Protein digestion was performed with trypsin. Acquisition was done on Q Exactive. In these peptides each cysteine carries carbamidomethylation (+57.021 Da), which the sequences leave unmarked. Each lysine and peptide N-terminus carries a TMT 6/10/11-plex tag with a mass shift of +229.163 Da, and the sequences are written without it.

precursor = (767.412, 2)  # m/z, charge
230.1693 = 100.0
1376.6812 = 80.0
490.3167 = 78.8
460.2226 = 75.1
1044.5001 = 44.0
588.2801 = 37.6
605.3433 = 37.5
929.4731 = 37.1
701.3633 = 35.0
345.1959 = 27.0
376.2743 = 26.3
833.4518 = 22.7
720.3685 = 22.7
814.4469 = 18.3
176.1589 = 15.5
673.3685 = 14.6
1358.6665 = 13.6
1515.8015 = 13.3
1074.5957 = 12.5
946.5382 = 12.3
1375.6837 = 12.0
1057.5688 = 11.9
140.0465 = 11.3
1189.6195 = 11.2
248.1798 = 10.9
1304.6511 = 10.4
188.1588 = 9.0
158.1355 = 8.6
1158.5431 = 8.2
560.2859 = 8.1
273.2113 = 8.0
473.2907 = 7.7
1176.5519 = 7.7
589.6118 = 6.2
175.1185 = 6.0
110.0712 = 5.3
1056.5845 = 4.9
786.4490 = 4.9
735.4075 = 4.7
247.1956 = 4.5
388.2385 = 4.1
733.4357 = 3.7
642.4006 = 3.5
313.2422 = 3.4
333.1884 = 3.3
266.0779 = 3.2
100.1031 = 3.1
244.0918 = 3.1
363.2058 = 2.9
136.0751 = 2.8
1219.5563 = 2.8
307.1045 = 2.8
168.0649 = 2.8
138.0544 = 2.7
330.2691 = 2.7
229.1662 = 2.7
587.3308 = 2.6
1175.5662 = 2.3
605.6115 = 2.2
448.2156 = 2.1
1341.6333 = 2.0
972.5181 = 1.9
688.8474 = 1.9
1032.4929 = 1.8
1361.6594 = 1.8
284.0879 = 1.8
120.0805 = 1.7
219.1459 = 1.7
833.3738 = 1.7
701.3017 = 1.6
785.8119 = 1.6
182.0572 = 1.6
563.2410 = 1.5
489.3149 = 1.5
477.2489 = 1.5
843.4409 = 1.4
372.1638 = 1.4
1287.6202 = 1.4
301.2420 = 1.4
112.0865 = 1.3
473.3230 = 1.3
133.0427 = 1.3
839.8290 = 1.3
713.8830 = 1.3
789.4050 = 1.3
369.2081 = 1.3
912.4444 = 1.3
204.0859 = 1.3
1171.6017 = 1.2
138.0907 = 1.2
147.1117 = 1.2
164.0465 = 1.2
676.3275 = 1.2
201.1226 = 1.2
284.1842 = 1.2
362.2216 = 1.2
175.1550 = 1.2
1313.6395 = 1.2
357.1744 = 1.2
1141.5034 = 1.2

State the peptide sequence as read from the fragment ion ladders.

Converting the precursor at m/z 767.412 (2+) to neutral mass gives 1532.809 Da.

y series, C-terminal end first, starting from the mass of water plus a proton (19.018):
y1 376.2743: +357.2565 = K(+229.16)
y2 490.3167: +114.0424 = N
y3 605.3433: +115.0266 = D
y4 720.3685: +115.0252 = D
y5 833.4518: +113.0833 = L/I
y6 946.5382: +113.0864 = L/I
y7 1074.5957: +128.0575 = Q
y8 1189.6195: +115.0238 = D
Delta mass, final y ion to intact peptide (MH+): 344.20 = D with the terminal +229.16

b ions: N-terminus first, starting mass one proton (1.007):
b1 345.1959: +344.1886 = D with the terminal +229.16
b2 460.2226: +115.0267 = D
b3 588.2801: +128.0575 = Q
b4 701.3633: +113.0832 = L/I
b5 814.4469: +113.0836 = L/I
b6 929.4731: +115.0262 = D
b7 1044.5001: +115.0270 = D
b8 1158.5431: +114.0430 = N
MH+ - H2O - last b ion: 357.26 = K(+229.16)

The spectrum matches DDQLLDDNK, whose calculated mass is 1532.809 Da. The ladders do not distinguish L from I.

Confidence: near certain, 99%
Peaks accounted for: 230.1693: intact tag, 490.3167: y2, 460.2226: b2, 1044.5001: b7, 588.2801: b3, 605.3433: y3, 929.4731: b6, 701.3633: b4, 345.1959: b1, 376.2743: y1, 833.4518: y5, 720.3685: y4, 814.4469: b5, 673.3685: a4, 1074.5957: y7, 946.5382: y6, 1057.5688: y7-NH3, 1189.6195: y8, 1158.5431: b8, 560.2859: a3, 473.2907: y2-NH3, 1056.5845: y7-H2O, 786.4490: a5, 244.0918: internal DQ, 587.3308: y3-H2O, 912.4444: b6-NH3, 1171.6017: y8-H2O, 357.1744: internal DQL